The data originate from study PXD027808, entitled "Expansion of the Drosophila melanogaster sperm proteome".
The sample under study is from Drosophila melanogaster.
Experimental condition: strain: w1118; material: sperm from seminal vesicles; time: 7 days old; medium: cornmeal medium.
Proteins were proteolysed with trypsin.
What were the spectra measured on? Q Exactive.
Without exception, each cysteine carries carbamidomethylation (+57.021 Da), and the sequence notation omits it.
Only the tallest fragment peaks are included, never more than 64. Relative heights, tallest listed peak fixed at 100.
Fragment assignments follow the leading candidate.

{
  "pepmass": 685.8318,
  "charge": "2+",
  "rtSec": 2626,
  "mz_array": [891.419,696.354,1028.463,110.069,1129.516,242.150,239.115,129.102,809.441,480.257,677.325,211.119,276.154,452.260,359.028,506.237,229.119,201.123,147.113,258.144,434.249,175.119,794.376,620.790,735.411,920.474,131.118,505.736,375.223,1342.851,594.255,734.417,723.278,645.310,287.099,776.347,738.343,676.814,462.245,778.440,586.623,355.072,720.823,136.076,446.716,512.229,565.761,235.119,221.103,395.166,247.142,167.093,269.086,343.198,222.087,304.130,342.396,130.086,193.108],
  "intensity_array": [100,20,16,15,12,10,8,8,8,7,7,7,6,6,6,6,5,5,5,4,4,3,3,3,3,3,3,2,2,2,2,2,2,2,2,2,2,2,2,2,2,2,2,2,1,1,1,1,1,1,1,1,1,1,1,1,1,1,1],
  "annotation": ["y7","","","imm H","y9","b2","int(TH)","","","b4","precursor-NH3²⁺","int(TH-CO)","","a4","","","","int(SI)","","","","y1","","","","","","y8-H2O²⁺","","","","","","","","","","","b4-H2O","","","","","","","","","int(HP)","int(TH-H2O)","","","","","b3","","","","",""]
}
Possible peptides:
1. LQTHPSIMQCR (prob. 0.90)
PTMs: only the fixed ones
Formula: C56H95N19O17S2
Precursor error: -7.6 ppm
Bonds covered: 4 of 10
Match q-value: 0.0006
Source protein: GH13165p (Rsph4a, Q9W1D3)
Protein positions: 239-249
Species: Drosophila melanogaster
Observed mass: 1369.649 Da
Residues whose order the peaks leave open: L1-Q2, P5-C10